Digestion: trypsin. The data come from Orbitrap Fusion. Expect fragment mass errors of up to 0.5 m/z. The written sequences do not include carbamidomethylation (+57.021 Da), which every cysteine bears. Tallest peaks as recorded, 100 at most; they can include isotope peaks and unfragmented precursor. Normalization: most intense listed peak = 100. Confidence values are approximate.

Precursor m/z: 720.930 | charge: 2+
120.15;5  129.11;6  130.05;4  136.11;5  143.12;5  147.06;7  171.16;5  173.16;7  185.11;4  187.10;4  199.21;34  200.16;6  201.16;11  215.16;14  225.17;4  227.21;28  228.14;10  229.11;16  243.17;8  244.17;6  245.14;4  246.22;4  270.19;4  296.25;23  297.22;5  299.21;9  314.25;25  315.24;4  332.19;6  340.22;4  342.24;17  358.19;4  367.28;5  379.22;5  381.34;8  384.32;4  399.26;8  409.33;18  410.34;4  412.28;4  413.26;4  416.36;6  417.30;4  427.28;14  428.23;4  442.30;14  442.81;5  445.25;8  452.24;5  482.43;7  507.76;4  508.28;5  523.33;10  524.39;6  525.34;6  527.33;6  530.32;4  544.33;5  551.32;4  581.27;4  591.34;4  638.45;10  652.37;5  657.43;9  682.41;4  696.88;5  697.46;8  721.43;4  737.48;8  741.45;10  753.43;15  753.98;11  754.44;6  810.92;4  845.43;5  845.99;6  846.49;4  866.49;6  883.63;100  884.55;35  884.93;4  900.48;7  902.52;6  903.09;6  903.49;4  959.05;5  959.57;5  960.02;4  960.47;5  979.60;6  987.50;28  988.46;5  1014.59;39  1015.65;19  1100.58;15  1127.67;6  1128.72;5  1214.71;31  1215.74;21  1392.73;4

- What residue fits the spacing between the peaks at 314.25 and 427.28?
  Observed 113.03, residue mass 113.08, matched to leucine or isoleucine (L/I).

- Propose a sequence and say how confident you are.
  * LLSIMPEIQGIVK	0.99

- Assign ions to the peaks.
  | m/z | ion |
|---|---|
| 883.63 | y8 |
| 1014.59 | y9 |
| 884.55 | y8 iso1 |
| 199.21 | a2 |
| 1214.71 | y11 |
| 227.21 | b2 |
| 314.25 | b3 |
| 296.25 | b3-18 |
| 1215.74 | y11 iso1 |
| 1015.65 | y9 iso1 |
| 409.33 | b4-18 |
| 342.24 | y3-17 |
| 229.11 | y2-17 |
| 442.30 | y8^2 |
| 427.28 | b4 |
| 657.43 | y6 |
| 399.26 | y4-17 or a4 |
| 147.06 | y1 |
| 866.49 | y8-17 |
| 129.11 | y1-18 |
| 527.33 | y5-17 |
| 1127.67 | y10 |
| 416.36 | y4 |
| 1128.72 | y10 iso1 |
| 544.33 | y5 |
| 530.32 | a5 |
| 428.23 | b4 iso1 |
| 246.22 | y2 |